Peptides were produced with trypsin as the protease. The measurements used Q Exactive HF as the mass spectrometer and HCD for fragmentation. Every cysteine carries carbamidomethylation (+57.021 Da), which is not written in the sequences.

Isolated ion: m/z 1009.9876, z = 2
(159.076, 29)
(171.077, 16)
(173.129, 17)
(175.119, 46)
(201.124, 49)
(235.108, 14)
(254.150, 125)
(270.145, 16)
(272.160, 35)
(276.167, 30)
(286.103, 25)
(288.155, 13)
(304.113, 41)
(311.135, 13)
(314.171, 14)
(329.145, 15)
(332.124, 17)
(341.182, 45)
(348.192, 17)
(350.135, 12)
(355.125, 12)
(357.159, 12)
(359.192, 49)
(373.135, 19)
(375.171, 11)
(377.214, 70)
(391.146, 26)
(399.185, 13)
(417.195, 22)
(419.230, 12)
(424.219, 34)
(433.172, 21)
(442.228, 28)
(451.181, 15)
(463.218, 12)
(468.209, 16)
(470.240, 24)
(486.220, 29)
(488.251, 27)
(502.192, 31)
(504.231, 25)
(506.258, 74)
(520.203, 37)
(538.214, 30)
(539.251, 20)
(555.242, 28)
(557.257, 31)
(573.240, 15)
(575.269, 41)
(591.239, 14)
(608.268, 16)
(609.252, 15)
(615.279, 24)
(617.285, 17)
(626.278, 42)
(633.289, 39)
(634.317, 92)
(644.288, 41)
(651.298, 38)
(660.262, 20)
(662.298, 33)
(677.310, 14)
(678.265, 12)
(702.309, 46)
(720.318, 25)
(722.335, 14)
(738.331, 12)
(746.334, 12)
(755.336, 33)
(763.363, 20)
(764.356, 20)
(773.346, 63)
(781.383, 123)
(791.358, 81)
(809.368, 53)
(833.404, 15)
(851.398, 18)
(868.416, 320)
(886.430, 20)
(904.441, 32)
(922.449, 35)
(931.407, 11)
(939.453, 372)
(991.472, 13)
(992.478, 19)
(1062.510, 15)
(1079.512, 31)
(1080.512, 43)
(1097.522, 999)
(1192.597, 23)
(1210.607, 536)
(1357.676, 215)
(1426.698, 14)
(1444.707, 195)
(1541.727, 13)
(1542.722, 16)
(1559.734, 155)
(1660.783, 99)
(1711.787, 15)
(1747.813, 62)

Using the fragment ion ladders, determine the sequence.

The precursor ion at m/z 1009.9876 carries charge 2+, so its neutral mass is 2017.961 Da.

y ladder from the C-terminus, baseline water + proton = 19.018:
y1 175.119: +156.101 = R
y2 276.167: +101.048 = T
y3 377.214: +101.047 = T
y4 506.258: +129.044 = E
y5 634.317: +128.059 = Q
y6 781.383: +147.066 = F
y7 868.416: +87.033 = S
y8 939.453: +71.037 = A
y10 1097.522: +158.069 = perhaps A + S, or G + T (order unknown)
y11 1210.607: +113.085 = L/I
y12 1357.676: +147.069 = F
y13 1444.707: +87.031 = S
y14 1559.734: +115.027 = D
y15 1660.783: +101.049 = T
y16 1747.813: +87.030 = S
What remains between the final y ion and the whole peptide (MH+)? 271.15 = residues left unassigned

We read the b series from the N-terminus, starting from a proton (1.007):
b2 159.076: +158.069 = perhaps A + S, or G + T (order unknown)
b3 272.160: +113.084 = L/I
b4 359.192: +87.032 = S
b6 575.269: +216.077 = perhaps D + T, or E + S (order unknown)
b7 662.298: +87.029 = S
b8 809.368: +147.070 = F
b9 922.449: +113.081 = L/I
b11 1080.512: +158.063 = perhaps A + S, or G + T (order unknown)

These steps get as far as (158.069 Da)LSTDSFL(158.063 Da)ASFQETTR, leaving the gaps open. Mass does not tell L from I, so L stands for either.

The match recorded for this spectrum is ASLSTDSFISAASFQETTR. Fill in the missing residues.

158.069: AS, 158.069 by calculation
158.063: SA, 158.069 by calculation
Its calculated mass is 2017.959 Da, and the precursor gives 2017.961.

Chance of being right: 0.99
Ions assigned:
- y1, 175.119
- y2, 276.167
- y3, 377.214
- y4, 506.258
- y5, 634.317
- y6, 781.383
- y7, 868.416
- y8, 939.453
- y10, 1097.522
- y11, 1210.607
- y12, 1357.676
- y13, 1444.707
- y14, 1559.734
- y15, 1660.783
- y16, 1747.813
- b2, 159.076
- b3, 272.160
- b4, 359.192
- b6, 575.269
- b7, 662.298
- b8, 809.368
- b9, 922.449
- b11, 1080.512
- y4-H2O, 488.251
- y5-NH3, 617.285
- y6-NH3, 764.356
- y9-H2O, 992.478
- y10-H2O, 1079.512
- y11-H2O, 1192.597
- y13-H2O, 1426.698
- y14-H2O, 1541.727
- b3-H2O, 254.150
- b4-H2O, 341.182
- b5-H2O, 442.228
- b6-H2O, 557.257
- b7-H2O, 644.288
- b8-H2O, 791.358
- b9-H2O, 904.441
- b10-H2O, 991.472
- b11-H2O, 1062.510
- int. SL-CO, 173.129
- int. SL, 201.124
- int. SF, 235.108
- int. SLS-H2O, 270.145
- int. STD-H2O, 286.103
- int. SLS, 288.155
- int. STD, 304.113
- int. DSF-H2O, 332.124
- int. SFI, 348.192
- int. DSF, 350.135
- int. STDS, 391.146
- int. LSTD, 417.195
- int. FISA, 419.230
- int. TDSF, 451.181
- int. DSFI, 463.218
- y14-H2O M+1, 1542.722